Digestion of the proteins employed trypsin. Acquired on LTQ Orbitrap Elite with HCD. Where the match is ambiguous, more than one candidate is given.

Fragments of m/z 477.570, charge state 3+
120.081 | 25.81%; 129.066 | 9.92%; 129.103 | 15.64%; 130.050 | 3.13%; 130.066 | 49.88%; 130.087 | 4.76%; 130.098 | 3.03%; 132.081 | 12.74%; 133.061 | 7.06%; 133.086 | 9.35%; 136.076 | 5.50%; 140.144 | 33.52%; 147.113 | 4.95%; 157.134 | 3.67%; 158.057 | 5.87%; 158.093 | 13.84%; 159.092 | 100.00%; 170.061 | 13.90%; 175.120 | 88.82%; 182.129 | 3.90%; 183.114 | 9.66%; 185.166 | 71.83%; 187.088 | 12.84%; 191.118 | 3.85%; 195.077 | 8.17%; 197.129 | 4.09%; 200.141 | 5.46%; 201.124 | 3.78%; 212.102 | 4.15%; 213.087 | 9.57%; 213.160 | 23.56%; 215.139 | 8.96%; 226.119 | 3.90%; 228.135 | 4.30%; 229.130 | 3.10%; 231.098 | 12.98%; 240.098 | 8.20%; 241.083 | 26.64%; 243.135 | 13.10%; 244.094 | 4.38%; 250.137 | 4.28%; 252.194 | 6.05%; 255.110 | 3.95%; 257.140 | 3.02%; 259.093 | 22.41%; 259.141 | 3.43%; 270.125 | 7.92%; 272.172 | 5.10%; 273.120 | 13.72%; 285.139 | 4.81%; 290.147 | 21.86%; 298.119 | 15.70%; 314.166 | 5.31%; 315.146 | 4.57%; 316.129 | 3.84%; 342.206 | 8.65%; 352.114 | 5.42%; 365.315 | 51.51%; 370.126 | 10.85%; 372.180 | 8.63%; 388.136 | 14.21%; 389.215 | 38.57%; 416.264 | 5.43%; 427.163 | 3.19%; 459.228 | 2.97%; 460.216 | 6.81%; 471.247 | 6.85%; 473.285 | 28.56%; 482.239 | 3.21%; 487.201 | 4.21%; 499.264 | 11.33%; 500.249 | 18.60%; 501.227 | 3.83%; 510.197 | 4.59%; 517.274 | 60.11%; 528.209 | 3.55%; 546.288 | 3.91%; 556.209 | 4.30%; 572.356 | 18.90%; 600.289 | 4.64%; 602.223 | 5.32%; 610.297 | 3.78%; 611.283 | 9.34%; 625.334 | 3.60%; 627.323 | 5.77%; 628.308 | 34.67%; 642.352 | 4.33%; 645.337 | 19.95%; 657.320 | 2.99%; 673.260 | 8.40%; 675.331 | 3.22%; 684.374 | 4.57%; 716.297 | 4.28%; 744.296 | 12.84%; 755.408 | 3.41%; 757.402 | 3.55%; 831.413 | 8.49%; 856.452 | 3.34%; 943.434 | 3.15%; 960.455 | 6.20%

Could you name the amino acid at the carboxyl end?
Arginine, symbol R.

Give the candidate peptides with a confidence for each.
1) VIEEEWQQVDR | secure, 99%

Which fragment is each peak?
y1-NH3+ 158.093 | Imm-W 159.092 | y1+ 175.120 | a2+ 185.166 | int. QV-CO 200.141 | b2+ 213.160 | int. IE-CO 215.139 | int. QV 228.135 | int. EE-CO 231.098 | int. EE-H2O 241.083 | int. IE 243.135 | y4-H2O++ 250.137 | int. EE 259.093 | y4++ 259.141 | y2-NH3+ 273.120 | y2+ 290.147 | int. EW-H2O 298.119 | y5-H2O++ 314.166 | int. WQ 315.146 | int. EW 316.129 | b3+ 342.206 | int. EEE-H2O 370.126 | int. IEE 372.180 | int. EEE 388.136 | y3+ 389.215 | b4+ 471.247 | y4-H2O+ 499.264 | y4-NH3+ 500.249 | y4+ 517.274 | b5+ 600.289 | y5-H2O+ 627.323 | y5-NH3+ 628.308 | y5+ 645.337 | y6+ 831.413 | y7-NH3+ 943.434 | y7+ 960.455

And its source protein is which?
Lamina-associated polypeptide 2, isoform alpha (TMPO, P42166), residues 501 to 511.

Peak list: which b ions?
b2, b3, b4 and b5.

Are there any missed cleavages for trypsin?
Missed sites: 0.